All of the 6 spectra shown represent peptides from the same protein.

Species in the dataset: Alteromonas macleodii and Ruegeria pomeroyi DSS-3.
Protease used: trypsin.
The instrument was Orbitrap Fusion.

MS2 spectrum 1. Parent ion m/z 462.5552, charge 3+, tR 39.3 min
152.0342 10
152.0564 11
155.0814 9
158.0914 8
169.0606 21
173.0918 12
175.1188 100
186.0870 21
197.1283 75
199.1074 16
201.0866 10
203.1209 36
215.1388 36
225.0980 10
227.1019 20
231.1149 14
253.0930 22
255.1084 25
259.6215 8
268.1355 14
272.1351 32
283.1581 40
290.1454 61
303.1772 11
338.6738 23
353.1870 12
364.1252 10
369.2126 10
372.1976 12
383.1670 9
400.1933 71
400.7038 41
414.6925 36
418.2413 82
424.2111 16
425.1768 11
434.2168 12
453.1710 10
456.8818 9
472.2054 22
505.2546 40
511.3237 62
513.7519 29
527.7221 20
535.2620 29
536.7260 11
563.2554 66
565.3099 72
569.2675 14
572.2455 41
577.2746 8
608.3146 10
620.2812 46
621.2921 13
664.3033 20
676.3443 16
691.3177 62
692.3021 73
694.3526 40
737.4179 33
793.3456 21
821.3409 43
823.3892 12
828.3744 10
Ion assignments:
ion	m/z
y1-NH3	158.09
y1	175.12
b2-NH3	255.11
b2	272.14
y4++	283.16
y2	290.15
y5-H2O++	338.67
a3	372.20
b3-NH3	383.17
b3	400.19
y3	418.24
y9+++	424.21
precursor-NH3+++	456.88
a4	535.26
b4	563.26
y4	565.31
RQYE internal	577.27
a5	664.30
y5-H2O	676.34
b5	692.30
y5	694.35
a6	793.35
b6	821.34
y6	823.39
Likeliest peptide: DRQYEEFKDR, probability 90%
Likely interfering peptide: EIAEDHADAMQR, 3+, precursor 462.54. Ions: y2 303.18, y3 434.22, y4 505.25, y5 620.28, y6 691.32, y7 828.37

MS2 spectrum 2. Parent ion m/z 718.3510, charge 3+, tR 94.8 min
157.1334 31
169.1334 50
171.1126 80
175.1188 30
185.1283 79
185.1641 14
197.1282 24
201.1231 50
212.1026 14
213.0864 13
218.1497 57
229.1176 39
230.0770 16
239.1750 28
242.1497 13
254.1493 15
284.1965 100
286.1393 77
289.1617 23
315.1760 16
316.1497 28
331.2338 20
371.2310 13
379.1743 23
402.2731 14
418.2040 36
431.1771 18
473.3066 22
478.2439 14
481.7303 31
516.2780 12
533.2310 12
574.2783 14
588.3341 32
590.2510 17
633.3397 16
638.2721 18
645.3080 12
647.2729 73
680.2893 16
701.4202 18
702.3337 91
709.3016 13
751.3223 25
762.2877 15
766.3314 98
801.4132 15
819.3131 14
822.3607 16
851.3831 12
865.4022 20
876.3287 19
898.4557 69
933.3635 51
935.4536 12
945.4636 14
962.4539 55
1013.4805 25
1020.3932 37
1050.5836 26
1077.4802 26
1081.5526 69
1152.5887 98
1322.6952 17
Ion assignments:
ion	m/z
a2	157.13
y1	175.12
b2	185.13
PVG internal	254.15
b3	284.20
y3-CH4SO	315.18
SID internal	316.15
AVIS internal	371.23
y3	379.17
y4	478.24
y9++	481.73
y5-CH4SO	574.28
y5	638.27
y6-CH4SO	645.31
y7-CH4SO	702.33
y7	766.33
y8	865.40
y9-CH4SO	898.46
b9-H2O	945.46
y9	962.45
y10-CH4SO	1013.48
y10	1077.48
Likeliest peptide: IAVISYDNSIDPVGAC(+57.02)VGM(+15.99)R, probability 99%
Likely interfering peptide: AVDLSDLIDNDSRNPNLSGGGDGGDENR, 4+, precursor 718.83. Ions: b2 171.11, b3 286.14, y2 289.16, y3 418.20, y4 533.23, y5 590.25, y6 647.27, y10 933.36, y11 1020.39

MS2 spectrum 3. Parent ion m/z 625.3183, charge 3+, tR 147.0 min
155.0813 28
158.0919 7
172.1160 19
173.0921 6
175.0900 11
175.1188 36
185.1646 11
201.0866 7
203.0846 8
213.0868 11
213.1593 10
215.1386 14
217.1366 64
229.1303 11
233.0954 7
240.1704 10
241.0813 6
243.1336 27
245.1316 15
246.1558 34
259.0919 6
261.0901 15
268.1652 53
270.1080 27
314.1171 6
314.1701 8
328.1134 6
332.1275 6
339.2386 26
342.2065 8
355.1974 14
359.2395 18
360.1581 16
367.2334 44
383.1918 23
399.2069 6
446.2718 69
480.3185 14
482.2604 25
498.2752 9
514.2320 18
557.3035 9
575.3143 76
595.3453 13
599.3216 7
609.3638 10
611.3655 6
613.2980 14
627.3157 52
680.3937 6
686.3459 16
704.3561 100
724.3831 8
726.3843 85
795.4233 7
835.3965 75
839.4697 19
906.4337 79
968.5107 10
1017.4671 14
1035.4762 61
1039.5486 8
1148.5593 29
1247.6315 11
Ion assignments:
ion	m/z
PG internal	155.08
y1-NH3	158.09
EA-CO internal	173.09
AM-CO internal	175.09
y1	175.12
LV-CO internal	185.16
EA internal	201.09
AM internal	203.08
DP internal	213.09
LV internal	213.16
IE-CO internal	215.14
a2	217.14
y2-NH3	229.13
ME-CO internal	233.10
EE-H2O internal	241.08
IE internal	243.13
b2	245.13
y2	246.16
EE internal	259.09
ME internal	261.09
PGL internal	268.17
DPG internal	270.11
EAM-H2O internal	314.12
IEA internal	314.17
EAM internal	332.13
y3	359.24
b3	360.16
PGLV internal	367.23
IDPG internal	383.19
y4	446.27
PGLVI internal	480.32
b5	514.23
y5-H2O	557.30
y5	575.31
a6	599.32
PGLVIE internal	609.36
b6	627.32
y6-H2O	686.35
y6	704.36
b7	726.38
y7	835.40
b8	839.47
y8	906.43
b9	968.51
y9-H2O	1017.47
y9	1035.48
b10	1039.55
y10	1148.56
y11	1247.63
Likeliest peptide: MIDPGLVIEAMEESLAR, probability 99%

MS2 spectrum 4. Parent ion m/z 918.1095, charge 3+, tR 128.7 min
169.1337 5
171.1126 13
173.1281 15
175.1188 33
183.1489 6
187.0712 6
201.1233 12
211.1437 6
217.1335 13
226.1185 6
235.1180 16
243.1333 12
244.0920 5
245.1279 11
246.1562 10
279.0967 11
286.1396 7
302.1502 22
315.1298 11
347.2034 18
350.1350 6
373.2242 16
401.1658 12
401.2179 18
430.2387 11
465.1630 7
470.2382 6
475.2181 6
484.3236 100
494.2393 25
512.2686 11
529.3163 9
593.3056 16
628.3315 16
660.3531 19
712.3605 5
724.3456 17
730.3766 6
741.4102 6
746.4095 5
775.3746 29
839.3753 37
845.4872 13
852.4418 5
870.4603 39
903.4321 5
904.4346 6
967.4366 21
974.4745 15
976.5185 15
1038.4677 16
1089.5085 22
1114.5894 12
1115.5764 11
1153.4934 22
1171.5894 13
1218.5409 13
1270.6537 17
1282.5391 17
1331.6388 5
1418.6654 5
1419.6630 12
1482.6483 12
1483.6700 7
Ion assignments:
ion	m/z
y1	175.12
b2-NH3	211.14
y2	246.16
DGI internal	286.14
PFG internal	302.15
DAQ internal	315.13
y3	347.20
DDGI internal	401.17
PFGV internal	401.22
y4-CH4SO	430.24
y8-H2O++	475.22
y4	494.24
y5	593.31
b6	628.33
y6-CH4SO	660.35
y6	724.35
b7	741.41
y7-CH4SO	775.37
y7	839.38
b8-H2O	852.44
b8	870.46
y8-CH4SO	903.43
y8-CH4SO iso1	904.43
y8	967.44
y9-CH4SO	974.47
y9	1038.47
b10	1114.59
y10	1153.49
b11	1171.59
y11-CH4SO	1218.54
b12	1270.65
y11	1282.54
y13-CH4SO	1418.67
y13	1482.65
Likeliest peptide: VKDDGILEPFGVSLEDAQDMVM(+15.99)TAR, probability 99%

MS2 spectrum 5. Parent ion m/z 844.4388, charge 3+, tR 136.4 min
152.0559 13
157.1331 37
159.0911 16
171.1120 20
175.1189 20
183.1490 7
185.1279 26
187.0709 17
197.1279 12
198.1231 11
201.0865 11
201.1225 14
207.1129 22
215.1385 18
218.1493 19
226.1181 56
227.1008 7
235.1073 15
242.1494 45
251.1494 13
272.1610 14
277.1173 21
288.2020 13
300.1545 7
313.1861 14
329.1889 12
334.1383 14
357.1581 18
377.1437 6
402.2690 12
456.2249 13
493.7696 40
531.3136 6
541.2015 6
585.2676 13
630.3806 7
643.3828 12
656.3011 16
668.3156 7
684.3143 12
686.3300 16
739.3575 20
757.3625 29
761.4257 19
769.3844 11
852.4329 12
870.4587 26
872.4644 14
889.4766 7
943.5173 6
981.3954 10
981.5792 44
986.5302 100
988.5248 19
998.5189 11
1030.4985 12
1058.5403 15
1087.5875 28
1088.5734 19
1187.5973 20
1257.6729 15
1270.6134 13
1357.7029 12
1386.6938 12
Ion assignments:
ion	m/z
a2	157.13
LG internal	171.11
b2	185.13
EG internal	187.07
LT-H2O internal	197.13
PQ-CO internal	198.12
AE internal	201.09
y2-NH3	201.12
LT internal	215.14
y2	218.15
PQ internal	226.12
b3	242.15
GLT internal	272.16
FE internal	277.12
EGL internal	300.15
b4	313.19
FEG internal	334.14
PQM internal	357.16
y4	402.27
PQMV internal	456.22
y9++	493.77
y5	531.31
PQMVE internal	585.27
y6	630.38
PQMVEA internal	656.30
b8-H2O	739.36
b8	757.36
y7	761.43
b9-H2O	852.43
b9	870.46
y8-NH3	872.46
y8	889.48
y9	986.53
b10	998.52
y10	1087.59
y12	1257.67
Likeliest peptide: ALGAEDSLIQFEGLTPQMVEALAK, probability 99%

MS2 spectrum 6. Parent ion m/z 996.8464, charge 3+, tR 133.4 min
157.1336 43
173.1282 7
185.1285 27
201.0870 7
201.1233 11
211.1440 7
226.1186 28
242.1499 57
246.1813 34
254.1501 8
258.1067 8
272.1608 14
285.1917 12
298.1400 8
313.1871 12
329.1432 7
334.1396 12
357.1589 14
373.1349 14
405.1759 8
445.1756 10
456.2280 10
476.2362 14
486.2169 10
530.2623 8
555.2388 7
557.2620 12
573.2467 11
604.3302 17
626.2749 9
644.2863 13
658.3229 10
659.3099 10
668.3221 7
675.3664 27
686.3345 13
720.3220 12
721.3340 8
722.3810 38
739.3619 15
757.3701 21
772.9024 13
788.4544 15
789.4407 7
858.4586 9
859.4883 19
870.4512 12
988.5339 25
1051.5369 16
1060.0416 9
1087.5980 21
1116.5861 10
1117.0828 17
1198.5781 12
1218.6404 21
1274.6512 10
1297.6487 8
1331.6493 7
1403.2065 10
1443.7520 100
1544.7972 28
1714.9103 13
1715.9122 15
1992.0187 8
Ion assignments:
ion	m/z
a2	157.13
SL-CO internal	173.13
b2	185.13
AE internal	201.09
SL internal	201.12
PQ internal	226.12
b3	242.15
y2	246.18
GLT-H2O internal	254.15
GAE internal	258.11
GLT internal	272.16
a4	285.19
b4	313.19
FEG internal	334.14
PQM internal	357.16
GAED internal	373.13
QFE internal	405.18
PQMV internal	456.23
y4	476.24
b6	557.26
y5	604.33
b7-H2O	626.27
b7	644.29
y6	675.37
y13++	722.38
b8-H2O	739.36
b8	757.37
y14++	772.90
y7	788.45
y8	859.49
b9	870.45
y9	988.53
y19-NH3++	1051.54
y19++	1060.04
y10	1087.60
y20++	1116.59
y20++ iso1	1117.08
y11	1218.64
b13	1331.65
y13	1443.75
y14	1544.80
y16	1714.91
y16 iso1	1715.91
Likeliest peptide: ALGAEDSLIQFEGLTPQMVEALAKDDVK, probability 99%

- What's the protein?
  Transcription termination/antitermination protein NusA (nusA, Q5LWL2, Ruegeria pomeroyi).

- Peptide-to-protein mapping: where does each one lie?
  MIDPGLVIEAMEESLAR (23-39), DRQYEEFKDR (132-141), IAVISYDNSIDPVGACVGMR (243-262), ALGAEDSLIQFEGLTPQMVEALAK (434-457), ALGAEDSLIQFEGLTPQMVEALAKDDVK (434-461), VKDDGILEPFGVSLEDAQDMVMTAR (486-510).

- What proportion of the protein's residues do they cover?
  The peptides cover 100 of the 541 residues, i.e. 18%.